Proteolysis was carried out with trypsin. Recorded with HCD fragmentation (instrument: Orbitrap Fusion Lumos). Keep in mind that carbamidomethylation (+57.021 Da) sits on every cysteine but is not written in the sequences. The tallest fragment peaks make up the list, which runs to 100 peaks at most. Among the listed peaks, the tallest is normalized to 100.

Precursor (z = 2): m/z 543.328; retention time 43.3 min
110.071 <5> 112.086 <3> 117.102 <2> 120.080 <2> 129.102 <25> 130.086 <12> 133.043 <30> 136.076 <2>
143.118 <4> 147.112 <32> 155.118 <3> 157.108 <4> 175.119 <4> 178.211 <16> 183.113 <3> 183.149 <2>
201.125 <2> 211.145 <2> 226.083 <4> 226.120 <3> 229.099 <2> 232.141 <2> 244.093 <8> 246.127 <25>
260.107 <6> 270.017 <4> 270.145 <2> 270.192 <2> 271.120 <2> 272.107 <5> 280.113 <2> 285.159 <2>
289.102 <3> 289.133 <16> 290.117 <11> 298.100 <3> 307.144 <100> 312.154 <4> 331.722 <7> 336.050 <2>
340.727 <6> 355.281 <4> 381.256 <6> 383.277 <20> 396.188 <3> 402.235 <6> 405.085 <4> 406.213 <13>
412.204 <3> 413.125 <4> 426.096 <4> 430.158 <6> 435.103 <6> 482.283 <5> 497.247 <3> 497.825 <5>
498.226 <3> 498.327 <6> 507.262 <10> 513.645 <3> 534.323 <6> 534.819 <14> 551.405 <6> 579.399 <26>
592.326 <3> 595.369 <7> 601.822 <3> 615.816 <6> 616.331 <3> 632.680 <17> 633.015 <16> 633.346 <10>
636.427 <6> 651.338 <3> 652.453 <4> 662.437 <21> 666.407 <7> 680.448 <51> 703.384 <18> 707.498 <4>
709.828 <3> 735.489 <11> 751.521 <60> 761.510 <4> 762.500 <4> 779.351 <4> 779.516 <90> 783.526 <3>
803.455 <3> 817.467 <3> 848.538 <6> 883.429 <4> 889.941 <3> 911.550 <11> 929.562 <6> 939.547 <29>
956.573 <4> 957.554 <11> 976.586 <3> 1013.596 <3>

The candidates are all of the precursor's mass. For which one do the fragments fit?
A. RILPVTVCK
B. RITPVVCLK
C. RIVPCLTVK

Choice A, RILPVTVCK.

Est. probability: 99%
Assigned peaks: {"307.14": "y2", "779.52": "b7", "751.52": "a7", "680.45": "b6", "147.11": "y1", "133.04": "C(cam) immonium", "939.55": "b8", "579.40": "b5", "129.10": "y1-H2O", "662.44": "b6-H2O", "383.28": "b3", "703.38": "y6", "289.13": "y2-H2O", "534.82": "parent-NH3++", "406.21": "y3", "130.09": "y1-NH3", "290.12": "y2-NH3", "911.55": "a8", "507.26": "y4", "331.72": "b6-H2O++", "551.41": "a5", "534.32": "parent-H2O++", "340.73": "b6++", "381.26": "b7-H2O++", "260.11": "internal-VC", "761.51": "b7-H2O", "652.45": "a6", "355.28": "a3", "183.11": "internal-VT-H2O", "112.09": "R-NH3 immonium", "201.13": "internal-VT", "211.15": "internal-LP", "183.15": "internal-LP-CO", "270.19": "b2"}